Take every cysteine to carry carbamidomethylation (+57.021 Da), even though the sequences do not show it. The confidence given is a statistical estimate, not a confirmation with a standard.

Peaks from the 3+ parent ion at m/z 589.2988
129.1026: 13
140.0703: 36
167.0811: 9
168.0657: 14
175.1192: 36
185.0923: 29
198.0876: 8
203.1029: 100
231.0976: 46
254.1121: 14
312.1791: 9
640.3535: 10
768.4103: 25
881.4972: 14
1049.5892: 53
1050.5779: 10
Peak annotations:
y(1) +R	175.12
y(2) +H	312.18
y(5) +NTI	640.35
y(6) +Q	768.41
y(7) +L	881.50
y(9) +PA	1049.59
b(2) +TE	231.10
a(2)	203.10
internal PS-H2O	167.08
internal PS	185.09
Top hit: TEGSAPSSPALQNTIHR (90%)
Modifications: none; Formula: C73H120N24O27; Mass error: -0.5 ppm; Residues whose order the peaks leave open: T1-E2, G3-S8, P9-A10, N13-I15

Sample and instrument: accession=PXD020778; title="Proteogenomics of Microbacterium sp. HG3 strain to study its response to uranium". Sample source (organism): Microbacterium sp. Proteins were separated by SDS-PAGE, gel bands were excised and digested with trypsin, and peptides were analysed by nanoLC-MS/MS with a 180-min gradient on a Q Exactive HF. Conditions of this sample: strain: HG3. Proteolysis: trypsin. Acquisition instrument: Q Exactive HF.